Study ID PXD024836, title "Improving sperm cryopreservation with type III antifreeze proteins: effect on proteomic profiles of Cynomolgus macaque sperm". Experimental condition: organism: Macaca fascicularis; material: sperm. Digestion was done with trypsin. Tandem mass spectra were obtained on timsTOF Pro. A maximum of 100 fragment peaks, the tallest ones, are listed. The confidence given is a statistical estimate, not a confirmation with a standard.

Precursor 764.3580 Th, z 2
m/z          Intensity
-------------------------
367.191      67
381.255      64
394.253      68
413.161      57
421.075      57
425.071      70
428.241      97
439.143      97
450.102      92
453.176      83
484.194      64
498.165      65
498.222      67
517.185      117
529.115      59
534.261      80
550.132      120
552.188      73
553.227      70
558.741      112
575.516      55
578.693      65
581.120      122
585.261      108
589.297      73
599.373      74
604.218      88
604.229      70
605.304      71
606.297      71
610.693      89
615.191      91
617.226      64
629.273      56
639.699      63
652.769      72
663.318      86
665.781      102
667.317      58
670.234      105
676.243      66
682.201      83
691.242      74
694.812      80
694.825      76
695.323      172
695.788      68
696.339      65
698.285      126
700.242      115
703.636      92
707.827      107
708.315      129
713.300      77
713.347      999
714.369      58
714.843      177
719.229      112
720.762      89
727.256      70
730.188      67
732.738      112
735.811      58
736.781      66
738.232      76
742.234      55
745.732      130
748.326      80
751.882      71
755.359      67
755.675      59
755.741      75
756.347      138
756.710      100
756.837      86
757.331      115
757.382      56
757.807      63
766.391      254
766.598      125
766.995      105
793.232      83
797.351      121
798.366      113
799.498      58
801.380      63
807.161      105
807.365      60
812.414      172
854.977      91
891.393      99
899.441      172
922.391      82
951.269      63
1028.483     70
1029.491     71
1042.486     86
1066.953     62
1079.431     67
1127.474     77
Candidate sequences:
1) IVGDDESVPTGSHSK, probability 0.90
Precursor error: -13.0 ppm
Intensity explained: 23%
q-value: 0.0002
Observed mass: 1526.701 Da
Order not fixed by the main ion series: V2-D5, P9-K15
Matched peaks: y7 at 713.347 | y8 at 812.414 | y9 at 899.441 | y10 at 1028.483 | y14^2 at 707.827 | b6 at 629.273 | y5-NH3 at 498.222 | y7-H2O at 695.323 | b4-H2O at 367.191 | b7-H2O at 698.285 | b8-H2O at 797.351 | precursor-H2O^2 at 755.359 | y10 M+1 at 1029.491